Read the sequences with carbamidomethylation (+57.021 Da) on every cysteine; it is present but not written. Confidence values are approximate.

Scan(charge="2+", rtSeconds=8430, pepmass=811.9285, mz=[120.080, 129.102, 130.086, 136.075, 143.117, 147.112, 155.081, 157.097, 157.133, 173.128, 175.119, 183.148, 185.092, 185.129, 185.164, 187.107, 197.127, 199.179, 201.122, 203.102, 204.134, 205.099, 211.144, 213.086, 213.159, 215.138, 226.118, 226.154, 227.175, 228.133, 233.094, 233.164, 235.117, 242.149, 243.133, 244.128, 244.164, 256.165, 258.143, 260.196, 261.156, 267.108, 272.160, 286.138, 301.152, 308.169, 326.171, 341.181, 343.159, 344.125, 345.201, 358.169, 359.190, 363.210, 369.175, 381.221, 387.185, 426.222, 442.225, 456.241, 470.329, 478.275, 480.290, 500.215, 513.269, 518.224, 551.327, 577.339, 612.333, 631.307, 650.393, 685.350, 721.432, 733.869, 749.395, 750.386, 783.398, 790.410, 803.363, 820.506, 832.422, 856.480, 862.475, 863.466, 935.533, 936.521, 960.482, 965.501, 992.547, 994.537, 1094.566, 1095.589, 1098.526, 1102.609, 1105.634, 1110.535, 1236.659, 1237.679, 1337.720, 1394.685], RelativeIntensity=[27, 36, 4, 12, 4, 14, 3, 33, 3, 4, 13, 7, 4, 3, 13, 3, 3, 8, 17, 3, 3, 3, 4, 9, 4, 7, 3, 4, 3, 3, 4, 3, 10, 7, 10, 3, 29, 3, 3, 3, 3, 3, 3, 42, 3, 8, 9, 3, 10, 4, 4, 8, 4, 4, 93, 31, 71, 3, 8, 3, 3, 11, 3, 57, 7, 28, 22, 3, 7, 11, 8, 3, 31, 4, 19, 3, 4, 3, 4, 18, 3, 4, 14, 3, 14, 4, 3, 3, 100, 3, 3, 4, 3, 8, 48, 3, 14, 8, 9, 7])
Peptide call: (carb)-IETMLGDVAVAVHPK
Probability: 0.99
Next best: none found
Elemental formula: C71H119N19O22S
Precursor mass error: -4.5 ppm
Share of listed intensity explained: 67%
Protein's organism: Homo sapiens
Neutral mass: 1621.842 Da
Order taken from the database: none
Interpreted peaks: 129.102 a_1 | 130.086 y_1-NH3 | 147.112 y_1 | 157.097 b_1 | 205.099 int. TM-CO | 226.154 y_2-H2O | 233.094 int. TM | 235.117 int. HP | 242.149 int. AVA | 244.164 y_2 | 258.143 a_2 | 286.138 b_2 | 308.169 int. AVH | 343.159 int. GDVA | 359.190 a_3 | 363.210 y_3-H2O | 369.175 b_3-H2O | 381.221 y_3 | 387.185 b_3 | 480.290 y_4 | 500.215 b_4-H2O | 518.224 b_4 | 551.327 y_5 | 631.307 b_5 | 650.393 y_6 | 721.432 y_7 | 803.363 b_7 | 820.506 y_8 | 935.533 y_9 | 992.547 y_10 | 1105.634 y_11 | 1236.659 y_12 | 1337.720 y_13

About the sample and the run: Biological source: Homo sapiens. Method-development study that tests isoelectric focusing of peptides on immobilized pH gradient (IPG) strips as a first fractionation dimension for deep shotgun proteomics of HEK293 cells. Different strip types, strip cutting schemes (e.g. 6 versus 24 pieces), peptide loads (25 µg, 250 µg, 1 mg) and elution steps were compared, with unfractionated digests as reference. Sample conditions: run type: fraction series; strain: HEK293; material: cells; dose: 1 mg peptide; fraction: 02. Digested with trypsin. The method of fragmentation was HCD.